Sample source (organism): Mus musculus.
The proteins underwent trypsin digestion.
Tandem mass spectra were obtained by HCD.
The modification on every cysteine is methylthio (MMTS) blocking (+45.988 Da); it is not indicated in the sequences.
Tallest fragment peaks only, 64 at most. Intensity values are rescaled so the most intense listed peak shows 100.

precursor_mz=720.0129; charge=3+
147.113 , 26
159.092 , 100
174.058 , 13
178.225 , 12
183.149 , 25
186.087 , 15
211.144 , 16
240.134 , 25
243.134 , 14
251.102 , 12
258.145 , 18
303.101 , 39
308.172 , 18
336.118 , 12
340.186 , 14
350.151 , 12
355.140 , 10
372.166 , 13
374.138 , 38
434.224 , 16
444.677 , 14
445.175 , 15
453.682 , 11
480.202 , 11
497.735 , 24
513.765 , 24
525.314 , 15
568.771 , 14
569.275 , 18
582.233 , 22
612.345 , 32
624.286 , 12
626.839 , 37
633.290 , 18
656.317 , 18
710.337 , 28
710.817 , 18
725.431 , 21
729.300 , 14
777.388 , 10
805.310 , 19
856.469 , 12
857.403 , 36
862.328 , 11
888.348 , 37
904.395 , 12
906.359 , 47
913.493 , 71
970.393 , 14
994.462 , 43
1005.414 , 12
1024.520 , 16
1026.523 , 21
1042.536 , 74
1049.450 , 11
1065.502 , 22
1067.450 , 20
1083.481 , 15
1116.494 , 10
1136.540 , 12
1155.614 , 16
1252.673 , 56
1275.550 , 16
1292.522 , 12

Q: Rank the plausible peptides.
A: VAHSFNCTPIEGMLSHQLK (99%)

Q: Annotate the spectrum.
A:
147.113: y1+
183.149: int(PI-CO)
211.144: int(PI)
243.134: int(IE)
308.172: b3+
340.186: int(PIE)
372.166: int(HSF)
444.677: b8-H2O++
445.175: b8-NH3++
453.682: b8++
525.314: y4+
612.345: y5+
626.839: y11++
656.317: b6+
725.431: y6+
805.310: b7+
856.469: y7+
888.348: b8-H2O+
906.359: b8+
913.493: y8+
994.462: y17++
1024.520: y9-H2O+
1042.536: y9+
1116.494: b10+
1155.614: y10+
1252.673: y11+

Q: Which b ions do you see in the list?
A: b3, b6, b7, b8 and b10.

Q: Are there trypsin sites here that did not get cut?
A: Zero.

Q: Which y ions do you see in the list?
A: y1, y4, y5, y6, y7, y8, y9, y10, y11 and y17.